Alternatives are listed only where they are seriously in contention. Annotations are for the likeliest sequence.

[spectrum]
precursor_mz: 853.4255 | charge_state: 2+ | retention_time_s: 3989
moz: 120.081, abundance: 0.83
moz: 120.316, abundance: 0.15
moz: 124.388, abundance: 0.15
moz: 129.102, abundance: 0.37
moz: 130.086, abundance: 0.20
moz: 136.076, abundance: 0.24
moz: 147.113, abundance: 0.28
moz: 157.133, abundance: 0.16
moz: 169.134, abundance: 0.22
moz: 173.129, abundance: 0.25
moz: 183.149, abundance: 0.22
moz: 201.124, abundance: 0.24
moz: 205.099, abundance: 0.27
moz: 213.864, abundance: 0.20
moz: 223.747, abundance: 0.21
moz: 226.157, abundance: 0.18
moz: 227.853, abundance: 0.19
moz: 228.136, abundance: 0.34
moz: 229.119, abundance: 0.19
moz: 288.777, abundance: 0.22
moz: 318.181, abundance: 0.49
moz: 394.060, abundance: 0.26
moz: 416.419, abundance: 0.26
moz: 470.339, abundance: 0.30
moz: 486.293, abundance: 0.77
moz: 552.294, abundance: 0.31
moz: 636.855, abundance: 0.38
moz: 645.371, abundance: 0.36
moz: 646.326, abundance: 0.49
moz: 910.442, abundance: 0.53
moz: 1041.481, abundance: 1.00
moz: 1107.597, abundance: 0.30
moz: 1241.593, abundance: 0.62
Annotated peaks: 147.11 is y1; 486.29 is y4; 646.33 is y5; 910.44 is y7; 1041.48 is y8; 1241.59 is y10; 205.10 is b2; 318.18 is b3; 129.10 is y1-18; 130.09 is y1-17; 173.13 is SL-28 internal; 201.12 is SL internal; 120.08 is imm. F; 136.08 is imm. Y
Ranked matches:
- FGIFSLMTYC[Carbamidomethyl]PLEK, probability 99%
PTMs: carbamidomethylation on C10; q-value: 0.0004; Species: Anaerostipes caccae; Precursor neutral mass: 1704.836 Da

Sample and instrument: The study covers Anaerostipes caccae and Pseudoramibacter alactolyticus. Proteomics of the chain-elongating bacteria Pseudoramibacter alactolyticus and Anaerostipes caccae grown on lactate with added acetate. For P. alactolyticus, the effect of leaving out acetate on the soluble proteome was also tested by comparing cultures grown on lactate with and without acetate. The protein sample was treated with trypsin for digestion. Instrument: Q Exactive; fragmentation: HCD.